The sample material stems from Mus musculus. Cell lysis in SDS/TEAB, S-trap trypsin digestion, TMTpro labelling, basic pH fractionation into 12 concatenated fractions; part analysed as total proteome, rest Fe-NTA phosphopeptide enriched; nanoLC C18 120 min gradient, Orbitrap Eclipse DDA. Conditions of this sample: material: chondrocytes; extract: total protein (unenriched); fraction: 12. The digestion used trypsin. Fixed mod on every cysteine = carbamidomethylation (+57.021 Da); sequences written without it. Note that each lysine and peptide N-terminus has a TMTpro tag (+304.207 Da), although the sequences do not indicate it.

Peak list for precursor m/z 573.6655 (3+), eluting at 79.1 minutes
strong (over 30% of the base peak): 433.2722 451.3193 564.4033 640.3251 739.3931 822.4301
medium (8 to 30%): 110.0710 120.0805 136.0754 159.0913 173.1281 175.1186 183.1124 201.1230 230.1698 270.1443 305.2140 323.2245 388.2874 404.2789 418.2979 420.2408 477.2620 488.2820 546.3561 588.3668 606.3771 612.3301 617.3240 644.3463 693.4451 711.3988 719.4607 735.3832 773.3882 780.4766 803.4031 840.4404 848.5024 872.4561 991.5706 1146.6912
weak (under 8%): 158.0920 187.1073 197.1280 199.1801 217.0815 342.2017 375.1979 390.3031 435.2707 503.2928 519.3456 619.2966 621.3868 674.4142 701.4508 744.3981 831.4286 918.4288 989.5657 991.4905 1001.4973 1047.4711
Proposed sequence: N(deam)GYVTVSEIK, near certain
PTMs: deamidation on N1; Molecular formula: C65[13C]14H129N13[15N]4O24; Precursor error: -0.0 ppm; Explained intensity: 53%; Cleavages seen: 9 of 9; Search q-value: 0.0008
Peak identities: 136.0754 -> imm Y, 173.1281 -> internal VT-CO, 183.1124 -> internal VT-H2O, 187.1073 -> internal VS, 201.1230 -> internal VT, 217.0815 -> internal SE, 305.2140 -> intact tag, 420.2408 -> b1, 451.3193 -> y1, 477.2620 -> b2, 564.4033 -> y2, 612.3301 -> a3, 640.3251 -> b3, 693.4451 -> y3, 711.3988 -> a4, 739.3931 -> b4, 780.4766 -> y4, 822.4301 -> b5-H2O, 840.4404 -> b5